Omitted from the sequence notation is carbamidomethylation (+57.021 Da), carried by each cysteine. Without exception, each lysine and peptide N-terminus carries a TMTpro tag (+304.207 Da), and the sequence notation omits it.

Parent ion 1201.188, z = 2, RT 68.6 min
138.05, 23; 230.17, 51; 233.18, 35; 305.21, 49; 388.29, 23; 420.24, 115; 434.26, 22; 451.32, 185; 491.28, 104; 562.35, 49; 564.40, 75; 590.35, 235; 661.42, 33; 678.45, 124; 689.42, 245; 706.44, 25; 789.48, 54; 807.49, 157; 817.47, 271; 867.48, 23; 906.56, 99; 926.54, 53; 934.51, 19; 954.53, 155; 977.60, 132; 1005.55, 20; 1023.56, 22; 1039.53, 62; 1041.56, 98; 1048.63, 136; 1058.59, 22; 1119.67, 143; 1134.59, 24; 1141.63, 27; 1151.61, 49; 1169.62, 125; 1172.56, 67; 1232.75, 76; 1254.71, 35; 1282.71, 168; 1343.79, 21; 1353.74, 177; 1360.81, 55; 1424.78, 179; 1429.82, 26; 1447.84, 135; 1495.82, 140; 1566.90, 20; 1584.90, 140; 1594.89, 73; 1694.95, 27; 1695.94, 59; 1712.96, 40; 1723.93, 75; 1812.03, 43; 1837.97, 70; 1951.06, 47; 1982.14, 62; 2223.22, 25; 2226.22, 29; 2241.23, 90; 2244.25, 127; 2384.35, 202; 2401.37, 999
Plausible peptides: {"DAVVQHSQLAAAVENLK": "99%"}
Bond coverage: 16 of 16
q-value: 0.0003
Protein: Exocyst complex component 3 (Exoc3, Q62825)
Residues: 111-127
Species: Rattus norvegicus
Precursor neutral mass: 2400.361 Da
Stretches of unproven order: none
Fragment ions: 305.21 (tag ion) | 420.24 (b1) | 451.32 (y1) | 491.28 (b2) | 562.35 (a3) | 564.40 (y2) | 590.35 (b3) | 661.42 (y3-NH3) | 678.45 (y3) | 689.42 (b4) | 789.48 (y4-H2O) | 807.49 (y4) | 817.47 (b5) | 906.56 (y5) | 926.54 (a6) | 954.53 (b6) | 977.60 (y6) | 1023.56 (b7-H2O) | 1041.56 (b7) | 1048.63 (y7) | 1119.67 (y8) | 1141.63 (a8) | 1151.61 (b8-H2O) | 1169.62 (b8) | 1232.75 (y9) | 1254.71 (a9) | 1282.71 (b9) | 1343.79 (y10-NH3) | 1353.74 (b10) | 1360.81 (y10) | 1424.78 (b11) | 1447.84 (y11) | 1495.82 (b12) | 1566.90 (y12-H2O) | 1584.90 (y12) | 1594.89 (b13) | 1694.95 (y13-H2O) | 1695.94 (y13-NH3) | 1712.96 (y13) | 1723.93 (b14) | 1812.03 (y14) | 1837.97 (b15) | 1951.06 (b16) | 1982.14 (y16) | 2401.37 (precursor)

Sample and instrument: Species sampled: Rattus norvegicus. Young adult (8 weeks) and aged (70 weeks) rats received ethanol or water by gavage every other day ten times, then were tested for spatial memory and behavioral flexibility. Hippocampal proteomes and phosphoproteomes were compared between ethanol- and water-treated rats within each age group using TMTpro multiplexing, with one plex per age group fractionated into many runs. Conditions of this sample: material: hippocampus; time: aged (70 weeks old at start); tmt mix: ethanol gavage and water gavage rats; fraction: 2. The digestion used trypsin. Spectra were acquired on Q Exactive HF.